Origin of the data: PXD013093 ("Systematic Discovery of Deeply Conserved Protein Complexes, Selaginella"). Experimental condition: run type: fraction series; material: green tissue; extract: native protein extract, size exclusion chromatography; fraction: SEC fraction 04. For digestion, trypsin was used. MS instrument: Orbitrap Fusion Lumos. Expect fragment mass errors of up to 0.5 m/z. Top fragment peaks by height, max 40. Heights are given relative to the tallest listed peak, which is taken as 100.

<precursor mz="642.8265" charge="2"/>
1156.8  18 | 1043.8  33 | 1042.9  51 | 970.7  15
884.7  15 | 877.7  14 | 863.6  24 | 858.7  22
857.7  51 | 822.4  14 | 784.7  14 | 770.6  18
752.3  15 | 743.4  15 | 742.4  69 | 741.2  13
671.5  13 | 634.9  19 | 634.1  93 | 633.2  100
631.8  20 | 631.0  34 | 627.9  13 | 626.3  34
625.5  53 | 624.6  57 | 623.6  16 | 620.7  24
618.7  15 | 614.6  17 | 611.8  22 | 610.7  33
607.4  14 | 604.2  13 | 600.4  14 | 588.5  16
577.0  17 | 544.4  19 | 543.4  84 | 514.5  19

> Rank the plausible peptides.
AAGDIDAQPGELK
Certainty: very high, 99%
Alternatives: none found

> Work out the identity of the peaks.
y6+ (671.5), y8+ (857.7), y9+ (970.7), y12++ (607.4), b7+ (614.6), b9-NH3+ (822.4), y5+ or b6+ (543.4), y7+ or b8+ (742.4), y8+ 13C (858.7)

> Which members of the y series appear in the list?
y6, y8, y9 and y12.